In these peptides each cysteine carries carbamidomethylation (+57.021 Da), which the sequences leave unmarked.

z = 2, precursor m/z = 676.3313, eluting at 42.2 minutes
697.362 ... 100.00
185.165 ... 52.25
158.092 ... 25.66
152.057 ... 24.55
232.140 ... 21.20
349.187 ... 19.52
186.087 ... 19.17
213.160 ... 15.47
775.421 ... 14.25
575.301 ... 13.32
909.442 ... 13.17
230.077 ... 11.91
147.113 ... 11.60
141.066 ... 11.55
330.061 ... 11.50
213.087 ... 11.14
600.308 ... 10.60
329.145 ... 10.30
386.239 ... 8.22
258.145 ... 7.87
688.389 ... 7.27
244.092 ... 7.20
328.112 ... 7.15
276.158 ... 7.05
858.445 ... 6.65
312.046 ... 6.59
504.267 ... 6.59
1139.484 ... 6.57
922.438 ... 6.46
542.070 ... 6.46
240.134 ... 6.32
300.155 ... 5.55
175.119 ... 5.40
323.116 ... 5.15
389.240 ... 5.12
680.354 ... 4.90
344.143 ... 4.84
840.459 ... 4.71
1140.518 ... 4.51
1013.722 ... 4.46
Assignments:
y1: 175.119
y2: 232.140
y6: 600.308
y7: 697.362
y7^2+: 349.187
y9: 909.442
y11: 1139.484
b2: 213.160
y1-NH3: 158.092
a2: 185.165
internal DP: 213.087
internal GN(deam)G: 230.077
internal DDP: 328.112
internal VGN(deam)G: 329.145
internal IDD: 344.143
What it could be:
  VIDDPDPPVGN(deam)GR (prob. 95%)
Modifications: deamidation on N11
Formula: C57H90N16O22
Mass error: +4.8 ppm
Share of listed intensity explained: 59%
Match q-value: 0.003
From protein: Short-chain dehydrogenase putative 3-oxoacyl-(Acyl-carrier-protein) reductase (Rmet_4646, Q1LEB8)
Position in protein: 74-86
Organism: Cupriavidus metallidurans
Residues whose order the peaks leave open: V1-I2, P5-D6, P8-N11

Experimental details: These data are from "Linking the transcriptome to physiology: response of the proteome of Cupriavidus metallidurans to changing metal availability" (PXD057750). Material from Cupriavidus metallidurans CH34 was analysed. Sample conditions: medium: Tris-buffered mineral salt medium with sodium gluconate. The enzyme used for digestion was trypsin. Instrument: Orbitrap Exploris 480; fragmentation: HCD.